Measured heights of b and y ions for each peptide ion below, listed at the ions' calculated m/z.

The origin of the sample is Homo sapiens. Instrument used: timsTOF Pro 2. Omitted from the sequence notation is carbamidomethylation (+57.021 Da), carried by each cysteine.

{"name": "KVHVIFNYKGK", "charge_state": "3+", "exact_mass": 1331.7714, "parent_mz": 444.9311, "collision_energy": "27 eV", "peaks": [[228.1707, 1.00, "b2"], [332.2292, 0.89, "y3"], [365.2296, 0.84, "b3"], [464.2980, 0.71, "b4"], [495.2926, 1.00, "y4"], [577.3820, 0.60, "b5"], [609.3355, 0.45, "y5"], [756.4039, 0.58, "y6"], [869.4880, 0.62, "y7"], [968.5564, 0.24, "y8"]]}

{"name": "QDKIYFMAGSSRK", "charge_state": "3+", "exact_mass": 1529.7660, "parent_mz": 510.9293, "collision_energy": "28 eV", "peaks": [[244.0928, 0.38, "b2"], [267.6534, 0.34, "y5++"], [303.1719, 0.40, "y6++"], [368.6922, 0.11, "y7++"], [442.2263, 0.26, "y8++"], [477.2780, 0.69, "y4"], [485.2718, 0.95, "b4"], [534.2994, 1.00, "y5"], [605.3365, 0.96, "y6"], [648.3351, 0.72, "b5"], [736.3770, 0.27, "y7"], [795.4036, 0.48, "b6"], [883.4454, 0.11, "y8"], [1046.5088, 0.35, "y9"], [1159.5929, 0.62, "y10"], [1228.5667, 0.23, "b11"]]}

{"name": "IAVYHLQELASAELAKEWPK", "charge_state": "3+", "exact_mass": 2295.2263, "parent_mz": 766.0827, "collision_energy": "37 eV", "peaks": [[244.1656, 0.62, "y2"], [379.7134, 0.74, "y6++"], [430.2449, 0.84, "y3"], [447.2602, 0.59, "b4"], [477.7558, 0.38, "b8++"], [534.2979, 0.83, "b9++"], [536.2953, 0.35, "y9++"], [569.8164, 0.29, "b10++"], [579.8113, 0.74, "y10++"], [584.3191, 0.35, "b5"], [613.3324, 0.80, "b11++"], [648.8510, 0.36, "b12++"], [687.3824, 0.54, "y5"], [697.4032, 0.36, "b6"], [758.4196, 0.42, "y6"], [856.9645, 0.20, "y15++"], [871.5036, 0.29, "y7"], [925.4940, 1.00, "y16++"], [934.0016, 0.14, "b17++"], [954.5043, 0.59, "b8"], [1000.5462, 0.33, "y8"], [1007.0256, 0.30, "y17++"], [1056.5598, 0.17, "y18++"], [1067.5884, 0.33, "b9"], [1071.5834, 0.80, "y9"], [1138.6255, 0.14, "b10"], [1158.6154, 0.97, "y10"], [1225.6576, 0.43, "b11"], [1229.6525, 0.49, "y11"], [1425.7373, 0.19, "b13"]]}

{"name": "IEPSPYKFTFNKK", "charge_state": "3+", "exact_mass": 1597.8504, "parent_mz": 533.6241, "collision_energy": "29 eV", "peaks": [[243.1339, 0.32, "b2"], [538.3004, 0.88, "y8++"], [586.8268, 0.80, "y9++"], [630.3428, 0.71, "y10++"], [637.3668, 0.55, "y5"], [678.8691, 0.80, "y11++"], [743.3904, 1.00, "y12++"], [784.4352, 0.74, "y6"], [912.5302, 0.19, "y7"], [1075.5935, 0.14, "y8"], [1172.6462, 0.43, "y9"], [1259.6783, 0.16, "y10"]]}

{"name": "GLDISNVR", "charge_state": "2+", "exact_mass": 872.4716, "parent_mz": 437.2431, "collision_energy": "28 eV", "peaks": [[286.1397, 0.19, "b3"], [388.2303, 0.36, "y3"], [475.2623, 0.48, "y4"], [588.3464, 0.38, "y5"], [703.3734, 1.00, "y6"]]}

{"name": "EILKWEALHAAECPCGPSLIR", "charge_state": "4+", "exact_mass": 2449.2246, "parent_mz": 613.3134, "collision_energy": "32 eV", "peaks": [[356.2180, 0.64, "b3"], [401.2871, 0.35, "y3"], [488.3191, 1.00, "y4"], [585.3719, 0.65, "y5"], [596.3297, 0.71, "b10++"], [631.8482, 0.78, "b11++"], [642.3933, 0.36, "y6"], [696.3695, 0.33, "b12++"], [802.4240, 0.93, "y7"]]}